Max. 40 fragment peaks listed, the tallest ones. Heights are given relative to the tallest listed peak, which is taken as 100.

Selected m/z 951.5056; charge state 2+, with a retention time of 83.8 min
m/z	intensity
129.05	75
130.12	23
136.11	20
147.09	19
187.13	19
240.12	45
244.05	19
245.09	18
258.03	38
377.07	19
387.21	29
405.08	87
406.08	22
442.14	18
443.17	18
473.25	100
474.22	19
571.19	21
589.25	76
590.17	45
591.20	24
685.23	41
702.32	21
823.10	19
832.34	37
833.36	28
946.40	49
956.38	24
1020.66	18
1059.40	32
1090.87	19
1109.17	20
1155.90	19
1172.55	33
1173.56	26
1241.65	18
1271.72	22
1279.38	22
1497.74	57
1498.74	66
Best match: EKFPEVIINFPDPTQK
Probability: 0.99
Modified residues: none | Theoretical neutral mass: 1900.9935 Da | Matched intensity: 62% | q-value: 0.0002 | Order not fixed by the main ion series: E1-K2, P4-E5, P11-D12, P13-Q15
Annotated peaks: y1-H2O (129.05), y1 (147.09), b2-H2O (240.12), b2 (258.03), a3 (377.07), b3-H2O (387.21), b3 (405.08), b3 M+1 (406.08), y4 (473.25), y5-NH3 (571.19), y6 (685.23), a6 (702.32), y14(2+) (823.10), y7 (832.34), y8 (946.40), b8 (956.38), y9 (1059.40), y10 (1172.55), y10 M+1 (1173.56), y11 (1271.72), y13 (1497.74)

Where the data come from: This one is from Xenopus laevis. Sample conditions: material: egg extract; extract: biotinylated H3.3 N-terminal tail peptide pull-down, streptavidin beads. Proteolysis was carried out with trypsin. Spectra were recorded on Orbitrap Fusion using HCD fragmentation. Fragments were measured at unit resolution, so match them within 0.5 m/z.